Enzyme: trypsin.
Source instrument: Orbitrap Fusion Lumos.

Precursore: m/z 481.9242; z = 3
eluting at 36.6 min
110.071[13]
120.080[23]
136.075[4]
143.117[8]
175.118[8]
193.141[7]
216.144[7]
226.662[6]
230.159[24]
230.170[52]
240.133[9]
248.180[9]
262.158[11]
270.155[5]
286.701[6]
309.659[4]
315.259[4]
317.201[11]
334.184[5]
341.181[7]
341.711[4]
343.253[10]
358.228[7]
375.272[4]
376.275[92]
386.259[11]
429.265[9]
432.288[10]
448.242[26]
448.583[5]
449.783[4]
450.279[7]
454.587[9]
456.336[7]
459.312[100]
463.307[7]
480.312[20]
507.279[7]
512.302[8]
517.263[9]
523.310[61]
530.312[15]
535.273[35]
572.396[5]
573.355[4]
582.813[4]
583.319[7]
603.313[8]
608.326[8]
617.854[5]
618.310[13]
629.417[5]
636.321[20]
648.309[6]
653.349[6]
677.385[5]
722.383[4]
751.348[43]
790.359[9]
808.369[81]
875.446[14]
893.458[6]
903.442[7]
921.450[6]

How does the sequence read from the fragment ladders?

Since the precursor at m/z 481.9242 has charge 3+, its neutral mass is 1442.751 Da.

b ladder (N-terminus first), start = proton (1.007):
b1 317.201: +316.194 = S with the terminal +229.16
b2 448.242: +131.041 = M
b3 535.273: +87.031 = S
b4 636.321: +101.048 = T
b5 751.348: +115.027 = D
b6 808.369: +57.021 = G
b7 921.450: +113.081 = L/I
(MH+ - H2O) less the final b ion: 504.30 = possibly K(+229.16) + M(+15.99) (order not shown)

So far the sequence reads [+229.1629]-SMSTDGL[504.30], with masses in place of the unread parts. Leu and Ile weigh the same, so both are written L.

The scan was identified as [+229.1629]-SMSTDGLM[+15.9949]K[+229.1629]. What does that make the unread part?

M[+15.9949]K[+229.1629] accounts for the 504.30 gap (calc. 504.293).
Peptide mass: 1442.751 Da (calculated).

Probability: 99%
Ions assigned:
| m/z | ion |
|---|---|
| 230.159 | y2-CH4SO(2+) |
| 230.170 | cleaved tag |
| 262.158 | y2(2+) |
| 317.201 | b1 |
| 376.275 | y1 |
| 448.242 | b2 |
| 459.312 | y2-CH4SO |
| 507.279 | a3 |
| 517.263 | b3-H2O |
| 523.310 | y2 |
| 535.273 | b3 |
| 572.396 | y3-CH4SO |
| 608.326 | a4 |
| 618.310 | b4-H2O |
| 629.417 | y4-CH4SO |
| 636.321 | b4 |
| 722.383 | p(2+) |
| 751.348 | b5 |
| 790.359 | b6-H2O |
| 808.369 | b6 |
| 893.458 | a7 |
| 903.442 | b7-H2O |
| 921.450 | b7 |